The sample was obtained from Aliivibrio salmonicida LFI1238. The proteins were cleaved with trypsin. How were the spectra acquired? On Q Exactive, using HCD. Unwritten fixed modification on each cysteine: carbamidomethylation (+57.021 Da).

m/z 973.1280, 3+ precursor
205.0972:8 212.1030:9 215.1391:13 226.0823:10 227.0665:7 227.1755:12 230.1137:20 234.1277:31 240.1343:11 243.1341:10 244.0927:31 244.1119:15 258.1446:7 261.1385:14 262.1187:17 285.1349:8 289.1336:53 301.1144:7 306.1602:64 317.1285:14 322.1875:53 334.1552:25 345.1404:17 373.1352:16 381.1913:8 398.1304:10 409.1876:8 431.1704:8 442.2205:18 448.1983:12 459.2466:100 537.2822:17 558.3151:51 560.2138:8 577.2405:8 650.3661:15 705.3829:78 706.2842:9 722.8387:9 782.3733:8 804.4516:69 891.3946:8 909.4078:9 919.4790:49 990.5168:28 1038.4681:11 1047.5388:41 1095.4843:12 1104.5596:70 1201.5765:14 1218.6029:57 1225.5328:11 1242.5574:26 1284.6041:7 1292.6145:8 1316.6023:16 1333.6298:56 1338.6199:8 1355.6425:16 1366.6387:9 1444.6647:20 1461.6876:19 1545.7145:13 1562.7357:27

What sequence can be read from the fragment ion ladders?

The neutral mass is 2916.362 Da for the 3+ precursor at m/z 973.1280.

From a start of water plus a proton (19.018), the y ions read from the C-terminal end:
y2 322.1875: +303.1697 = a gap, perhaps F + R
y3 459.2466: +137.0591 = H
y4 558.3151: +99.0685 = V
y5 705.3829: +147.0678 = F
y6 804.4516: +99.0687 = V
y7 919.4790: +115.0274 = D
y8 990.5168: +71.0378 = A
y9 1047.5388: +57.0220 = G
y10 1104.5596: +57.0208 = G
y11 1218.6029: +114.0433 = N
y12 1333.6298: +115.0269 = D
y13 1461.6876: +128.0578 = Q
y14 1562.7357: +101.0481 = T
The gap from the last y ion to the whole peptide (MH+) is 1354.63, which corresponds to residues left unassigned

b ladder (N-terminus first), start = proton (1.007):
b2 334.1552: +333.1479 = a gap, perhaps F + W
b3 448.1983: +114.0431 = N
b4 577.2405: +129.0422 = E
b5 706.2842: +129.0437 = E
b7 891.3946: +185.1104 = a gap, perhaps G + K
b8 1038.4681: +147.0735 = F
b9 1095.4843: +57.0162 = G
b10 1242.5574: +147.0731 = F
b11 1355.6425: +113.0851 = L/I

Putting the steps together: [333.1479 Da]NEE[185.1104 Da]FGFLTQDNGGADVFVH[303.1697 Da]. This is not a full sequence. Each L may be isoleucine.

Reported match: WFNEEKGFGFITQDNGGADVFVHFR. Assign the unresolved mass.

WF weighs 333.148, for the gap of 333.1479.
KG weighs 185.116, for the gap of 185.1104.
FR weighs 303.170, for the gap of 303.1697.
The peptide's calculated mass is 2916.362 Da.

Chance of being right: 99%
Peak labels: 322.1875 = y2 | 459.2466 = y3 | 558.3151 = y4 | 705.3829 = y5 | 804.4516 = y6 | 919.4790 = y7 | 990.5168 = y8 | 1047.5388 = y9 | 1104.5596 = y10 | 1218.6029 = y11 | 1333.6298 = y12 | 1461.6876 = y13 | 1562.7357 = y14 | 1292.6145 = y23++ | 334.1552 = b2 | 448.1983 = b3 | 577.2405 = b4 | 706.2842 = b5 | 891.3946 = b7 | 1038.4681 = b8 | 1095.4843 = b9 | 1242.5574 = b10 | 1355.6425 = b11 | 442.2205 = y3-NH3 | 1201.5765 = y11-NH3 | 1316.6023 = y12-NH3 | 1444.6647 = y13-NH3 | 722.8387 = y13-NH3++ | 1545.7145 = y14-NH3 | 431.1704 = b3-NH3 | 560.2138 = b4-NH3 | 1225.5328 = b10-NH3 | 1338.6199 = b11-NH3 | 306.1602 = a2 | 205.0972 = internal GF | 212.1030 = internal TQ-H2O | 215.1391 = internal IT | 226.0823 = internal NE-H2O | 230.1137 = internal TQ | 240.1343 = internal EK-H2O | 244.0927 = internal NE | 258.1446 = internal EK | 262.1187 = internal FN | 285.1349 = internal HF | 301.1144 = internal GGAD | 345.1404 = internal TQD | 373.1352 = internal NEE | 409.1876 = internal GFGF